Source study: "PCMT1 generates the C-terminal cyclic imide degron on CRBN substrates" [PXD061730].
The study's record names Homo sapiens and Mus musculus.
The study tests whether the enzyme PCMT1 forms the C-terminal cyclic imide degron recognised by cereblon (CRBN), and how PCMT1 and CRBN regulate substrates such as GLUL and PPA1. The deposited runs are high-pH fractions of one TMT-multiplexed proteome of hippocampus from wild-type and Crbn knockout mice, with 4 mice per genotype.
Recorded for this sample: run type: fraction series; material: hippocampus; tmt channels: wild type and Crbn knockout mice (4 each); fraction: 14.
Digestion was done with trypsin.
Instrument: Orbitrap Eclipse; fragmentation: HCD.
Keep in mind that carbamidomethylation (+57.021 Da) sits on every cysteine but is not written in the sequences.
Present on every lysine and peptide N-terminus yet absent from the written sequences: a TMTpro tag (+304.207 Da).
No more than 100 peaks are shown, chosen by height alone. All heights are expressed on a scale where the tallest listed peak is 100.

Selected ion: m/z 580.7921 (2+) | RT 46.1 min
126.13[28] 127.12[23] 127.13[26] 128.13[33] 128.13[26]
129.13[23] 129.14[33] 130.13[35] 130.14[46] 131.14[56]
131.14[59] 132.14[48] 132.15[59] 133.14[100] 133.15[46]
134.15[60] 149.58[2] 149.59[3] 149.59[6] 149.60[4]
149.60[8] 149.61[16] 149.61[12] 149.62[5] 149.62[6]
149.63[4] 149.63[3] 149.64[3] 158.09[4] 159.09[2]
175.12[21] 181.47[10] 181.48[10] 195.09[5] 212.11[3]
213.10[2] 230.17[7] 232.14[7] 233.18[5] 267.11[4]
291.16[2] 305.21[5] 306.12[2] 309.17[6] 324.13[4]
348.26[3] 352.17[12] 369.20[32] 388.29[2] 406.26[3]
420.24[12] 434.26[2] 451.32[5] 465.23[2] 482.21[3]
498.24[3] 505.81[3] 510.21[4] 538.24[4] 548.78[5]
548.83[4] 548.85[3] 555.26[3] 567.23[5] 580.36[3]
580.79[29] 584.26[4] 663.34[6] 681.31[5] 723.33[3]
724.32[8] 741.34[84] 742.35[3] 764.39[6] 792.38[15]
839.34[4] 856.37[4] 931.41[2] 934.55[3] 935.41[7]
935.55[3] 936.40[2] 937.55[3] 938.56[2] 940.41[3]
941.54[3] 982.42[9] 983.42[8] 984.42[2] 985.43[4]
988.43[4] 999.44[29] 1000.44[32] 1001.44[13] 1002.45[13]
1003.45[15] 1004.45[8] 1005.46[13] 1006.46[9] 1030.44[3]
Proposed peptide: DWGEHGR
Reliability: 99%
Modifications: only the fixed ones; Elemental formula: C44[13C]7H74N14[15N]2O15; Matched intensity: 72%; Bond coverage: 6 of 6; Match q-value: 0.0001; Observed mass: 1159.570 Da; Residues whose order the peaks leave open: none
What each peak is:
126.13  tag reporter
127.12  tag reporter
127.13  tag reporter
128.13  tag reporter
128.13  tag reporter
129.13  tag reporter
129.14  tag reporter
130.13  tag reporter
130.14  tag reporter
131.14  tag reporter
131.14  tag reporter
132.14  tag reporter
132.15  tag reporter
133.14  tag reporter
133.15  tag reporter
134.15  tag reporter
158.09  y1-17
159.09  immonium W
175.12  y1
232.14  y2
305.21  whole tag
306.12  internal GEH-18
324.13  internal GEH
352.17  y3-17
369.20  y3
420.24  b1
465.23  b5(2+)
498.24  y4
510.21  internal WGEH
538.24  y5-17
555.26  y5
580.79  p(2+)
663.34  b3
723.33  y6-18
724.32  y6-17
741.34  y6
742.35  y6 iso1
764.39  a4
792.38  b4